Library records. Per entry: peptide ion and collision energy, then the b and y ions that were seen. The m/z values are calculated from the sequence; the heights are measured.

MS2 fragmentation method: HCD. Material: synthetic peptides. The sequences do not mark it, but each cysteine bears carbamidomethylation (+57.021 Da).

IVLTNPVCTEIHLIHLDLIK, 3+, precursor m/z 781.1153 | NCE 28
147.113	5	y1
187.144	6	y3++
213.160	52	b2
326.244	11	b3
373.281	6	y3
427.292	6	b4
488.308	4	y4
541.334	2	b5
722.930	1	y12++
738.451	9	y6
802.945	10	y13++
851.535	2	y7
901.006	100	y15++
958.027	32	y16++
964.619	4	y8
1008.551	42	y17++
1065.093	50	y18++
1101.678	6	y9
1114.627	3	y19++
1214.762	4	y10

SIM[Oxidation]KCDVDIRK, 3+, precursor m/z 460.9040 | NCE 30
147.113	5	y1
201.123	25	b2
208.653	12	y3++
266.166	6	y4++
303.214	7	y2
315.700	25	y5++
348.159	4	b3
373.214	2	y6++
376.159	8	b6++
416.298	60	y3
453.229	9	y7++
476.254	1	b4
517.277	22	y8++
531.325	57	y4
590.794	100	y9++
617.800	1	b10++
630.393	12	y5
636.284	1	b5
647.336	5	y10++
745.420	10	y6
751.311	16	b6
905.451	19	y7
1033.546	2	y8

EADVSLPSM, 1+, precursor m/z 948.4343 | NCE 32
150.058	2	y1
201.087	7	b2
237.090	19	y2
316.114	43	b3
334.143	100	y3
415.182	6	b4
447.227	12	y4
502.214	13	b5
615.298	4	b6

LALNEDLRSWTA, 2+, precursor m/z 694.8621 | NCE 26
185.128	65	b2
191.103	45	y2
298.213	18	b3
377.182	3	y3
412.255	9	b4
464.214	2	y4
506.775	5	b9++
541.298	8	b5
546.259	4	y9++
599.814	6	b10++
602.801	24	y10++
620.315	26	y5
638.320	5	y11++
650.338	11	b11++
656.325	8	b6
733.399	24	y6
769.409	2	b7
848.426	48	y7
925.510	15	b8
977.469	46	y8
1012.542	15	b9
1091.512	100	y9
1198.621	30	b10
1204.596	45	y10
1275.633	16	y11

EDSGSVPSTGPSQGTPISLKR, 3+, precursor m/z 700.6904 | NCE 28
175.119	2	y1
245.077	3	b2
357.237	2	y6++
476.162	2	b5
503.330	1	y4
575.231	3	b6
592.343	2	y11++
620.854	4	y12++
671.378	5	y13++
713.467	5	y6
714.894	4	y14++
763.420	100	y15++
812.954	7	y16++
856.471	2	y17++
871.536	4	y8
884.981	4	y18++
928.497	6	y19++
1183.679	1	y11

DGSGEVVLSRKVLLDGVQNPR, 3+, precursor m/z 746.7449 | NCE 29
173.056	11	b2
175.119	16	y1
260.088	9	b3
272.172	36	y2
317.109	8	b4
386.215	5	y3
446.152	31	b5
449.741	4	y8++
514.273	4	y4
545.220	16	b6
613.342	5	y5
614.338	24	b12++
644.289	8	b7
670.363	89	y6
670.880	17	b13++
727.422	11	b14++
741.431	44	y13++
784.936	33	b15++
785.390	79	y7
797.973	64	y14++
847.507	100	y15++
897.041	80	y16++
898.474	33	y8
961.563	17	y17++
990.073	41	y18++
1011.558	27	y9
1033.589	12	y19++
1110.627	7	y10

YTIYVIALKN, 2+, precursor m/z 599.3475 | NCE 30
133.061	10	y1
261.156	55	y2
265.118	93	b2
374.240	21	y3
378.202	23	b3
445.277	38	y4
541.266	8	b4
558.361	49	y5
657.429	57	y6
820.493	100	y7
824.455	7	b7
933.577	69	y8
1034.625	18	y9

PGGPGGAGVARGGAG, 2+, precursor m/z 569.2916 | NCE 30
147.076	5	y2
155.081	38	b2
212.103	50	b3
309.156	9	b4
366.177	16	b5
417.220	6	y5
423.199	15	b6
439.236	9	b11++
463.744	83	y12++
488.258	28	y6
492.254	100	y13++
494.236	25	b7
496.257	7	b13++
520.765	33	y14++
531.776	18	b14++
551.257	7	b8
587.326	9	y7
644.347	82	y8
715.385	30	y9
772.406	30	y10
829.427	41	y11
983.502	37	y13
1040.523	64	y14

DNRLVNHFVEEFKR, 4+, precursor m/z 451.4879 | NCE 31
175.119	31	y1
193.593	3	b3++
225.645	100	y3++
230.077	1	b2
250.135	1	b4++
290.166	6	y4++
303.214	41	y2
354.687	5	y5++
356.690	1	b6++
364.526	35	y8+++
386.178	23	b3
402.540	9	y9+++
404.222	24	y6++
425.220	47	b7++
435.563	2	y10+++
450.282	31	y3
473.258	2	y11+++
477.756	35	y7++
498.754	29	b8++
499.262	38	b4
525.291	2	y12+++
546.285	20	y8++
548.288	15	b9++
563.306	2	y13+++
579.325	17	y4
598.331	14	b5
603.307	9	y9++
612.810	15	b10++
652.841	1	y10++
677.331	10	b11++
708.367	23	y5
709.383	7	y11++
712.374	27	b6
807.436	11	y6
849.433	6	b7
954.504	7	y7

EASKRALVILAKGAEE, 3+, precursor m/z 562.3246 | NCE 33
148.060	42	y1
201.087	13	b2
277.103	7	y2
286.661	3	b5++
322.180	7	b6++
378.722	31	b7++
405.162	6	y4
428.256	45	b8++
484.798	37	b9++
533.257	59	y5
541.340	8	b10++
572.315	9	b5
576.859	10	b11++
604.294	97	y6
635.380	7	y12++
640.906	5	b12++
643.352	12	b6
669.417	17	b13++
699.427	10	y13++
704.935	14	b14++
717.378	100	y7
742.943	18	y14++
756.436	38	b7
769.457	6	b15++
778.462	16	y15++
830.462	39	y8
855.505	56	b8
929.530	8	y9
968.589	21	b9
1081.673	5	b10
1152.710	6	b11